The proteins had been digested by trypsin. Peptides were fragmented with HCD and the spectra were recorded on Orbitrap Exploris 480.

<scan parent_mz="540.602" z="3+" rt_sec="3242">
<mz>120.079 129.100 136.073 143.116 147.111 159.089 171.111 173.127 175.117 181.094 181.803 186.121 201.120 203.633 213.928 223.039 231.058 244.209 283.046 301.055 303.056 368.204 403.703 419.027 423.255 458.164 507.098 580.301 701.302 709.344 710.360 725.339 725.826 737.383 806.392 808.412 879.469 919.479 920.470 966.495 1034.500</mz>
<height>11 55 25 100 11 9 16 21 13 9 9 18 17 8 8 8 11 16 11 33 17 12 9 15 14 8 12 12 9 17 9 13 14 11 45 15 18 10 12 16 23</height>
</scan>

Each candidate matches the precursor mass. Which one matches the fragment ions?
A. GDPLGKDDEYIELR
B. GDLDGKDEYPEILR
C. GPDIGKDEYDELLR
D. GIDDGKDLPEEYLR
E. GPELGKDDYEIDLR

Candidate D, GIDDGKDLPEEYLR. b and y ions matched: 1 for A, 4 for B, 2 for C, 10 for D and 2 for E.

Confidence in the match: almost certain
Annotated peaks: 136.073 (imm. Y) | 143.116 (a2) | 171.111 (b2) | 175.117 (y1) | 186.121 (internal-GK) | 231.058 (internal-DD) | 403.703 (y6++) | 580.301 (y4) | 701.302 (b7) | 709.344 (y5) | 725.339 (y12++) | 806.392 (y6) | 919.479 (y7) | 1034.500 (y8)